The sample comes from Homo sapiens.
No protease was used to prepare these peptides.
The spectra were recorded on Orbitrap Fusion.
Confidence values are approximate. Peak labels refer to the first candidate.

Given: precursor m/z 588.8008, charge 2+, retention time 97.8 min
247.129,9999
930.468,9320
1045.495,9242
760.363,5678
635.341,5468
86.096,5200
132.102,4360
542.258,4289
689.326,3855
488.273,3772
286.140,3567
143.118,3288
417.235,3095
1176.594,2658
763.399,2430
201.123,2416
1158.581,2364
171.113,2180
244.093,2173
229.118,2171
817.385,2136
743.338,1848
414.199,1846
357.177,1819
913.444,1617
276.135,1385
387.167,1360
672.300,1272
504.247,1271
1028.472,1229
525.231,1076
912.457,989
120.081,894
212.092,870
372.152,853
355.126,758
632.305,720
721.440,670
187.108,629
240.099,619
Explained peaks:
m/z 132.10: y1
m/z 247.13: y2
m/z 417.24: y4
m/z 488.27: y5
m/z 635.34: y6
m/z 763.40: y7
m/z 171.11: b2
m/z 286.14: b3
m/z 414.20: b4
m/z 542.26: b5
m/z 689.33: b6
m/z 760.36: b7
m/z 817.39: b8
m/z 930.47: b9
m/z 1045.50: b10
m/z 229.12: y2-H2O
m/z 525.23: b5-NH3
m/z 672.30: b6-NH3
m/z 743.34: b7-NH3
m/z 912.46: b9-H2O
m/z 913.44: b9-NH3
m/z 1028.47: b10-NH3
m/z 143.12: a2
m/z 1176.59: precursor
m/z 244.09: int(DQ)
m/z 276.14: int(QF)
m/z 357.18: int(LDQ)
m/z 372.15: int(DQQ)
m/z 86.10: imm L/I
m/z 120.08: imm F
Proposed sequence: GLDQQFAGLDL (99%)
PTMs: none; Chemical formula: C52H81N13O18; Monoisotopic mass: 1175.5823 Da; Intensity explained: 90%; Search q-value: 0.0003; Protein match: ATP-dependent RNA helicase DDX3X (DDX3X, O00571); Species: Homo sapiens; Neutral mass: 1175.587 Da